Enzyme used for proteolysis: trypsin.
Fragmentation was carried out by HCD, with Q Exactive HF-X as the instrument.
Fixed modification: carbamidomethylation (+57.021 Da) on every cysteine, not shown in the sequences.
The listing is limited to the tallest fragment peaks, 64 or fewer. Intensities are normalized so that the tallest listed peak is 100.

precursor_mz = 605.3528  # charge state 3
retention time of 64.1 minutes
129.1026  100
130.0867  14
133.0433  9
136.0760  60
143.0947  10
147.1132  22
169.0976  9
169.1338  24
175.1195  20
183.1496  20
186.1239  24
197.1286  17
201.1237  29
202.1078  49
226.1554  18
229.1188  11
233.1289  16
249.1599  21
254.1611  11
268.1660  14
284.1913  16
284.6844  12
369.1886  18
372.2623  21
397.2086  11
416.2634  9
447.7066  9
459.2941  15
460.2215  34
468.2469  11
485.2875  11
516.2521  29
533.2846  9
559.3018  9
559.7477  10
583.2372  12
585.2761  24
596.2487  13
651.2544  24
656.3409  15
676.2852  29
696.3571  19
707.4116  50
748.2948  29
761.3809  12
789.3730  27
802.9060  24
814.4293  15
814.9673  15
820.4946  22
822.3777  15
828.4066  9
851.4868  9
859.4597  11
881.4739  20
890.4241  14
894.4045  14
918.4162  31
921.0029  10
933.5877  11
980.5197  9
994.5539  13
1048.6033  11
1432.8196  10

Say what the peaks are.
y1-H2O (129.1026) | y1-NH3 (130.0867) | y1 (147.1132) | b2-NH3 (169.0976) | b2 (186.1239) | PVA internal (268.1660) | y3 (372.2623) | PVAE internal (397.2086) | y4 (459.2941) | PVAEA internal (468.2469) | y6 (707.4116) | y15 2+ (814.9673) | y7 (820.4946) | b9 (881.4739) | y8 (933.5877) | b10 (994.5539) | y9 (1048.6033) | y13 (1432.8196)

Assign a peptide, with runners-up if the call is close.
{"GKPVAEAIDLLTFSPKK": 0.99}